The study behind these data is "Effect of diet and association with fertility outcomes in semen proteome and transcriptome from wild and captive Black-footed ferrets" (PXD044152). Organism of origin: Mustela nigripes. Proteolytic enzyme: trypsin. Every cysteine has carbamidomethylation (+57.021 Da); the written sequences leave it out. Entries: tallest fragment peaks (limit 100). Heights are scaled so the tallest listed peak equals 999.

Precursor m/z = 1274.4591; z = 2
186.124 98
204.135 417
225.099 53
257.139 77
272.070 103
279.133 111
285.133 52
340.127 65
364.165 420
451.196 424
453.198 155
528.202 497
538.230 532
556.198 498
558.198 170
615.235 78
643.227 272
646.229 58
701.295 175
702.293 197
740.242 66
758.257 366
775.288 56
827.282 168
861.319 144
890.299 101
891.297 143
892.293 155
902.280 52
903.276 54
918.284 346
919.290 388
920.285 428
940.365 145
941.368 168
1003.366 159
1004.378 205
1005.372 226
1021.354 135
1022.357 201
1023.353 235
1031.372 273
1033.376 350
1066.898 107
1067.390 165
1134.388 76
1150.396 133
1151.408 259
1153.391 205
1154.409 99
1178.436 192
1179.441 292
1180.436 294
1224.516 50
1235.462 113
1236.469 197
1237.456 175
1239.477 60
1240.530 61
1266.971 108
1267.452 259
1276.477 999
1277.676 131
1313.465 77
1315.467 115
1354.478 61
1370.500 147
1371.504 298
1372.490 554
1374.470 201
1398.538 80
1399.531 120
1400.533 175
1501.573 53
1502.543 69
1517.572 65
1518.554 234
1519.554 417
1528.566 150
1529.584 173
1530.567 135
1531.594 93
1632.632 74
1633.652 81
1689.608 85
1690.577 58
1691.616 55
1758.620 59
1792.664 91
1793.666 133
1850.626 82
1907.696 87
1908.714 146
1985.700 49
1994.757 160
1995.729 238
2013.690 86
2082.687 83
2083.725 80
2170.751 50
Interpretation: CQ(-17.03)FHSDCIFGYECCYSSCGK
Posterior probability: 0.75
Peak assignments:
- y2-H2O, 186.12
- y2, 204.14
- b2, 272.07
- internal-HSD, 340.13
- y3, 364.17
- y4, 451.20
- a4, 528.20
- y5, 538.23
- b4, 556.20
- a5, 615.24
- b5, 643.23
- y6, 701.30
- b6-H2O, 740.24
- b6, 758.26
- y7, 861.32
- a7, 890.30
- b7, 918.28
- b7 iso1, 919.29
- b7 iso2, 920.29
- y8, 1021.35
- b8, 1031.37
- y9, 1150.40
- b9, 1178.44
- b10, 1235.46
- y10, 1313.47
- b11, 1398.54
- b11 iso1, 1399.53
- b11 iso2, 1400.53